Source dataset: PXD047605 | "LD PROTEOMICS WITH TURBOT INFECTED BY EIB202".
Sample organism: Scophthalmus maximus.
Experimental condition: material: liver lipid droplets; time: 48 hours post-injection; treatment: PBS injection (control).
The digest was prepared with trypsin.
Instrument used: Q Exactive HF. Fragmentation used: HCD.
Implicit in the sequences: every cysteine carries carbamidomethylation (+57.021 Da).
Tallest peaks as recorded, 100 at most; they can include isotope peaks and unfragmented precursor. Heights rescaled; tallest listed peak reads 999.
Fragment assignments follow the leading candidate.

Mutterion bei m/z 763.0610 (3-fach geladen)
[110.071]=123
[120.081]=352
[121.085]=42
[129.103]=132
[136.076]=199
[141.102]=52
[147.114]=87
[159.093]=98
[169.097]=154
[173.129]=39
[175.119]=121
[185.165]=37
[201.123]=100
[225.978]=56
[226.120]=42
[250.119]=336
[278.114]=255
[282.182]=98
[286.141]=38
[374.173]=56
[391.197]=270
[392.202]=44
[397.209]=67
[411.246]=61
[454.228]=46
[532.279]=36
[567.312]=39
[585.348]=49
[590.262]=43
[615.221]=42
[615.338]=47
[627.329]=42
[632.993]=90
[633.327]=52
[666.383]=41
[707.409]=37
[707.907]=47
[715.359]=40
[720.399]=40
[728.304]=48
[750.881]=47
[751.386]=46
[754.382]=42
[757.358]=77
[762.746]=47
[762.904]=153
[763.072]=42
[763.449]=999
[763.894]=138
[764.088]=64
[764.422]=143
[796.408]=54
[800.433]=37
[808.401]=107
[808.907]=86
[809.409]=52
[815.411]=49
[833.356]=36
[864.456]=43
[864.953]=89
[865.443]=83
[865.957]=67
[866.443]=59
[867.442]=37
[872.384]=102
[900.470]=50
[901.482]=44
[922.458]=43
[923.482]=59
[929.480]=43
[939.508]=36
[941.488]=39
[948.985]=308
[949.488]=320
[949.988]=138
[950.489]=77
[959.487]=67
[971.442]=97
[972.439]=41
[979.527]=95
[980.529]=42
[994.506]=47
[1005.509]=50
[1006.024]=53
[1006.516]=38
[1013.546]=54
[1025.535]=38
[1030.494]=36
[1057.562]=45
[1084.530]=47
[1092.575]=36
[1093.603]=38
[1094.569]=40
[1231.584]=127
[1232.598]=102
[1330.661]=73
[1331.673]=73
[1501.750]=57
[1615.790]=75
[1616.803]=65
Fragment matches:
- 175.119: y(1)
- 411.246: y(3)
- 872.384: y(7)
- 971.442: y(8)
- 1084.530: y(9)
- 1231.584: y(10)
- 1330.661: y(11)
- 750.881: y(13) 2+
- 1615.790: y(14)
- 808.401: y(14) 2+
- 864.953: y(15) 2+
- 900.470: y(16) 2+
- 948.985: y(17) 2+
- 632.993: y(17) 3+
- 1005.509: y(18) 2+
- 278.114: b(2)
- 391.197: b(3)
- 374.173: b(3)-NH3
- 939.508: b(9)-H2O
- 250.119: a(2)
- 141.102: internal PA-CO
- 169.097: internal PA
- 282.182: internal LPA
- 286.141: internal IN[Deamidated]G
- 397.209: internal PAIN[Deamidated]
- 454.228: internal PAIN[Deamidated]G
- 567.312: internal PAIN[Deamidated]GI
- 110.071: imm H
- 120.081: imm F
- 136.076: imm Y
- 121.085: imm F isotope
- 392.202: b(3) isotope
- 633.327: y(17) 3+ isotope
- 751.386: y(13) 2+ isotope
- 808.907: y(14) 2+ isotope
- 809.409: y(14) 2+ 2nd isotope
- 949.488: y(17) 2+ isotope
- 949.988: y(17) 2+ 2nd isotope
- 950.489: y(17) 2+ 3rd isotope
- 972.439: y(8) isotope
- 1232.598: y(10) isotope
- 1331.673: y(11) isotope
- 1616.803: y(14) isotope
Candidates:
#1 NYLPAIN[Deamidated]GIVFLVDCADHVR (confidence 98%)
Elemental formula: C103H159N27O30S
Monoisotopic mass: 2286.1467 Da
Error: +6.3 ppm
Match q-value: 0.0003
Observed mass: 2286.161 Da
Order not shown by the fragments: N1-Y2, G8-I9, D14-D17, H18-V19